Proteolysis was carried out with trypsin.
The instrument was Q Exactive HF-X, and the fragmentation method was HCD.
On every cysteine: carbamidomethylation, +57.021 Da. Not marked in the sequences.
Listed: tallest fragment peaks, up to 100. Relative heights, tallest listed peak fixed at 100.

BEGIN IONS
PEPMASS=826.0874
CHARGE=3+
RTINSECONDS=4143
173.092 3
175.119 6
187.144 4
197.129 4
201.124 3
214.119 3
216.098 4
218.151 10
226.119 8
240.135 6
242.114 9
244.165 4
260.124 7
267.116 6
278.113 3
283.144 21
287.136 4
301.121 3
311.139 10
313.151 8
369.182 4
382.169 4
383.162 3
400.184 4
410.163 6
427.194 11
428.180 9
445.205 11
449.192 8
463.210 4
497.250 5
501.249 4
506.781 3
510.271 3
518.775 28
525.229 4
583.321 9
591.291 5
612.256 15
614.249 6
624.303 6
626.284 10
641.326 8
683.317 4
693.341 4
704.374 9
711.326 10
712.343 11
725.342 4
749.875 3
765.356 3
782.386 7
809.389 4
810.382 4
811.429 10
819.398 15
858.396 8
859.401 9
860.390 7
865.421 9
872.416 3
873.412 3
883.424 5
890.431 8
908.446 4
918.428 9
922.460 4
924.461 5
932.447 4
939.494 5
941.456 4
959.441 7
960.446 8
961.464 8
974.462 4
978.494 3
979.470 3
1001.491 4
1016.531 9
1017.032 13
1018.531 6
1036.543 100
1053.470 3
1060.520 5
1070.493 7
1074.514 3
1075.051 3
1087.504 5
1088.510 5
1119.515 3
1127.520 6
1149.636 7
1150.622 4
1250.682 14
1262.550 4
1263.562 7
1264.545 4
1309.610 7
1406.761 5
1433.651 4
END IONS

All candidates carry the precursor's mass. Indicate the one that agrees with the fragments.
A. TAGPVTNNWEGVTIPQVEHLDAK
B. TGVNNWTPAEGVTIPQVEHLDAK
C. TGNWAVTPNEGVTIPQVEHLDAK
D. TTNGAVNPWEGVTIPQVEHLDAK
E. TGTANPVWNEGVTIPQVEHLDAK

Candidate E, TGTANPVWNEGVTIPQVEHLDAK. How many b and y ions match? 14 for A, 12 for B, 13 for C, 14 for D and 16 for E.

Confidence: very strong
Ions assigned:
internal TA 173.092
internal PV 197.129
y2-NH3 201.124
y2 218.151
internal PQ 226.119
b3-H2O 242.114
b3 260.124
internal TAN 287.136
b4-H2O 313.151
internal NEGV 400.184
b5-H2O 427.194
b5-NH3 428.180
b5 445.205
internal NPVW 497.250
y9^2 518.775
b6-NH3 525.229
y5 583.321
internal PQVEH 591.291
b7-NH3 624.303
b7 641.326
internal PVWNEG 683.317
internal PQVEHL 704.374
b8-H2O 809.389
b8-NH3 810.382
y7 811.429
y8-NH3 922.460
y8 939.494
b9 941.456
y18^2 1016.531
y18^2 13C 1017.032
y9-H2O 1018.531
y9 1036.543
b10-NH3 1053.470
b10 1070.493
b11 1127.520
y10 1149.636
y11 1250.682
b13-H2O 1309.610
y13 1406.761